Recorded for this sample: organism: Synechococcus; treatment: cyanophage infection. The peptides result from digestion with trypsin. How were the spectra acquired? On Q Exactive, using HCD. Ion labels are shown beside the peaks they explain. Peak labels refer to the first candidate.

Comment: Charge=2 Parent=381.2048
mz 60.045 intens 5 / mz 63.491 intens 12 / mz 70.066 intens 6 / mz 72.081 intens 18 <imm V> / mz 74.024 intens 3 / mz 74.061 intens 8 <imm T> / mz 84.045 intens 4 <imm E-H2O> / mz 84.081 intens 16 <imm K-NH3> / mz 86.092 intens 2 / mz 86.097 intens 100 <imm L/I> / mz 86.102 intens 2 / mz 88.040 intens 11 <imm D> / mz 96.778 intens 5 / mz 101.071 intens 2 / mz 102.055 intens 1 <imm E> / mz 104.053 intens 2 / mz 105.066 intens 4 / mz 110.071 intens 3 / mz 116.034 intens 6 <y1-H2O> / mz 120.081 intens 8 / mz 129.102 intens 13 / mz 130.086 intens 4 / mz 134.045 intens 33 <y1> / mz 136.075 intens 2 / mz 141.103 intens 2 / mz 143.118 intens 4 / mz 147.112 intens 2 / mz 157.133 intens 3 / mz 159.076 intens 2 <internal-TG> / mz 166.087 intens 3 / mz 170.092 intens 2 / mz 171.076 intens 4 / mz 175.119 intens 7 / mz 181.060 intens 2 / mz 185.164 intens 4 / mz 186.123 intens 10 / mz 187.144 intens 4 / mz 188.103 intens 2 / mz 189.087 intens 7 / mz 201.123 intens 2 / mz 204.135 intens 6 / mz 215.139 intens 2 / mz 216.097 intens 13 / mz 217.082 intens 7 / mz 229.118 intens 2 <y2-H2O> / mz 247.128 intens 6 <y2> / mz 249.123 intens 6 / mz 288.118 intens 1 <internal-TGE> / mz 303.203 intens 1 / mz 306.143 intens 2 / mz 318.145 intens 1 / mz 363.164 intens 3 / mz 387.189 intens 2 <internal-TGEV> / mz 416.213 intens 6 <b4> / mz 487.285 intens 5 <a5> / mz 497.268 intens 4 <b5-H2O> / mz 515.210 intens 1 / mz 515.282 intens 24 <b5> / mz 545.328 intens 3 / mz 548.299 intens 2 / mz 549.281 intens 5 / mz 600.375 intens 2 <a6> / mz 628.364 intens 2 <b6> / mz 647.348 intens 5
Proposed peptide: KTGEVLD
Certainty: 85%
Modified residues: none; Calculated monoisotopic mass: 760.3967 Da; Precursor mass error: -2.1 ppm; Intensity explained: 57%; Bond coverage: 3 of 6; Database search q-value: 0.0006